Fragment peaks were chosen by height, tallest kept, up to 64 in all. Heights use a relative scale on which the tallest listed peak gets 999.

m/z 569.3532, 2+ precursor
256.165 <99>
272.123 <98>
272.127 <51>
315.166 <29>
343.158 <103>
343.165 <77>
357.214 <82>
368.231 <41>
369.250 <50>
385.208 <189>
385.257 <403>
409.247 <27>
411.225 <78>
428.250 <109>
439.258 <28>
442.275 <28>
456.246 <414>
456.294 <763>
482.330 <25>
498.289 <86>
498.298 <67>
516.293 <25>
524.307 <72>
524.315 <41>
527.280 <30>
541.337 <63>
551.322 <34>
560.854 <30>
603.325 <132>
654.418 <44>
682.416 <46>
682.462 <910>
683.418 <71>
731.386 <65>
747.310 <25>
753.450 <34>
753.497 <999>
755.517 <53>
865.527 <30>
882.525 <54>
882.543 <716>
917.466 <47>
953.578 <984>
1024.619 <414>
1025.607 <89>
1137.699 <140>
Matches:
  IAAEALLAPIR, very high
Modified residues: none; Calculated mass: 1136.6917 Da; Bonds covered: 7 of 10; Residues the ladder does not order: P9-R11
Peak annotations:
- 256.165: b3
- 272.123: int. AAE
- 357.214: a4
- 368.231: y3-NH3
- 369.250: int. ALLA
- 385.208: b4
- 385.257: y3
- 428.250: a5
- 456.246: b5
- 456.294: y4
- 551.322: b6-H2O
- 654.418: a7
- 682.416: b7
- 682.462: y6
- 753.450: b8
- 753.497: y7
- 882.543: y8
- 953.578: y9
- 1024.619: y10
- 1137.699: prec

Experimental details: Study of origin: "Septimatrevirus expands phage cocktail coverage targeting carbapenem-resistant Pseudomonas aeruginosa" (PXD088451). For digestion, trypsin was used. Acquired on timsTOF HT.